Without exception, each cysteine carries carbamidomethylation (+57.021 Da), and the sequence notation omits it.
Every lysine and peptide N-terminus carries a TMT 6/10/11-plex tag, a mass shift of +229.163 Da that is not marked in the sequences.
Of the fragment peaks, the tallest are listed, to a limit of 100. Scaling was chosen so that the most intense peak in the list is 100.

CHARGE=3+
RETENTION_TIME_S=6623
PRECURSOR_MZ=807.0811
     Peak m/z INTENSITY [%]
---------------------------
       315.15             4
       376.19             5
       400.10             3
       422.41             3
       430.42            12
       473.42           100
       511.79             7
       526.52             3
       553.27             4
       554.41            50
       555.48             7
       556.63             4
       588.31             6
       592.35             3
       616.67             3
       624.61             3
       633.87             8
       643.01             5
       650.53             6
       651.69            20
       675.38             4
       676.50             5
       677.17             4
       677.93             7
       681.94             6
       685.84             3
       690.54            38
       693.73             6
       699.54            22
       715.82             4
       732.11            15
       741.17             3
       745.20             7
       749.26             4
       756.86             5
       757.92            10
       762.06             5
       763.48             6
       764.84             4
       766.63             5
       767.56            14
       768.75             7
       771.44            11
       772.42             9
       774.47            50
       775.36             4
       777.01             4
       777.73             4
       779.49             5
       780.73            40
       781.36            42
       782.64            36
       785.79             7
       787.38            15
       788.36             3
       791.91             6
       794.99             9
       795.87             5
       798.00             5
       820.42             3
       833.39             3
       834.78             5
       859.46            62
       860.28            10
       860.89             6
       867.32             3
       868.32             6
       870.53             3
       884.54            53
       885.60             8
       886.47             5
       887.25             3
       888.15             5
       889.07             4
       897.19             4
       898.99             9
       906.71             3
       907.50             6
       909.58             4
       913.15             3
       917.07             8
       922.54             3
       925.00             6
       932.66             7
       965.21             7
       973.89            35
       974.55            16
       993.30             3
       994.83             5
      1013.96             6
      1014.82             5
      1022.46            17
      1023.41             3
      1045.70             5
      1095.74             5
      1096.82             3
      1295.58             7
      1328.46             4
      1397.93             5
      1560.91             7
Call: VRS(ph)PPSYSTLYPSSDPK - low, 40% / VRSPPSYS(ph)TLYPSSDPK - low, 40% / VRSPPS(ph)YSTLYPSSDPK - very low, 10% / VRSPPSYST(ph)LYPSSDPK - very low, 5%
Protein: Synaptopodin (Synpo, Q8CC35); Neutral mass: 2418.221 Da
Fragment assignments, taking the likeliest candidate: 376.19: y1, 473.42: y2, 588.31: y3, 675.38: y4, 859.46: y6, 430.42: y6++, 787.38: y12++, 884.54: y14++, 749.26: b4, 592.35: b8++, 699.54: b10++, 781.36: b11++, 973.89: b15++, 554.41: b3-H3PO4, 650.53: b10-H3PO4++, 690.54: b10-H2O++, 732.11: b11-H3PO4++, 925.00: b15-H3PO4++, 1022.46: y7 or b16++, 774.47: precursor-H3PO4+++, 555.48: b3-H3PO4 M+1, 860.28: y6 M+1

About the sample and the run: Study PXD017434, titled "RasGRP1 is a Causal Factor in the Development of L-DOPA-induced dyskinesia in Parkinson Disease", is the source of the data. The sample derives from Mus musculus. The study asks how striatal RasGRP1 contributes to L-DOPA-induced dyskinesia in a 6-hydroxydopamine lesioned mouse model of Parkinson disease. Striatum from wild type and RasGRP1 knockout mice treated with L-DOPA was analysed by TMT-labelled phosphoproteomics, with both genotypes multiplexed in each plex. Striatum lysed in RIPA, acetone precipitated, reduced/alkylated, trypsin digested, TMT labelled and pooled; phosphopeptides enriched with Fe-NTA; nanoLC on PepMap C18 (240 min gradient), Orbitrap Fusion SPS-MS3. Experimental condition: material: striatum; treatment: L-DOPA; extract: phosphopeptide enrichment (Fe-NTA). Digestion protease: trypsin. Fragment spectra were generated by CID and measured on Orbitrap Fusion. Fragment m/z values are accurate only to about 0.5.